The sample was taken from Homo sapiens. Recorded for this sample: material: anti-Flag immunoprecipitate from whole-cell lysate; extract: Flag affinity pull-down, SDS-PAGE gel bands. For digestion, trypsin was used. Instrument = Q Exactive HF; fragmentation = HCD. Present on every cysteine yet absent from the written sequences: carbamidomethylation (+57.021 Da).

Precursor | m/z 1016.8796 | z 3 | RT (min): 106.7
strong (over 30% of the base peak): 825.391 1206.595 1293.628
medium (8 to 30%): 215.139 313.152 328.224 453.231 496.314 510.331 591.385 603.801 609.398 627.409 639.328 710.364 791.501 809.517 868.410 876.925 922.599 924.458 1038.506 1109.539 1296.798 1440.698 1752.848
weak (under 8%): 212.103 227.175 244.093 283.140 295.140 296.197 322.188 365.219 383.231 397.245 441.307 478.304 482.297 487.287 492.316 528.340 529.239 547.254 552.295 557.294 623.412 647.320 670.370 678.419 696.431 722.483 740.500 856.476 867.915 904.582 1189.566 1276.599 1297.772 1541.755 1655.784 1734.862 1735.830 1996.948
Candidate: TILLSVISLLNEPNTFSPANVDASVMFR
Confidence: 99%
Modifications: none; Elemental formula: C137H222N34O42S; Explained intensity: 82%; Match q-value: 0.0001; Protein: Ubiquitin-conjugating enzyme E2 R2 (UBE2R2, Q712K3); Protein's organism: Homo sapiens; Observed mass: 3047.617 Da
Peak identities: internal PN 212.103, b_2 215.139, internal IL 227.175, internal NE 244.093, internal PAN 283.140, internal PNT-H2O 295.140, internal PNT 313.152, y_2 322.188, b_3 328.224, b_4 441.307, y_3 453.231, b_5-H2O 510.331, b_5 528.340, internal PNTFS 547.254, y_4 552.295, y_11++ 603.801, b_6-H2O 609.398, b_6 627.409, y_5 639.328, y_12++ 647.320, y_6 710.364, b_7-H2O 722.483, b_7 740.500, b_8-H2O 809.517, y_7 825.391, y_16-H2O++ 867.915, y_16-NH3++ 868.410, y_16++ 876.925, b_9-H2O 922.599, y_8 924.458, y_9 1038.506, y_10 1109.539, y_11-NH3 1189.566, y_11 1206.595, y_12-NH3 1276.599, y_12 1293.628, y_13 1440.698, y_14 1541.755, y_15 1655.784, y_16-NH3 1735.830, y_16 1752.848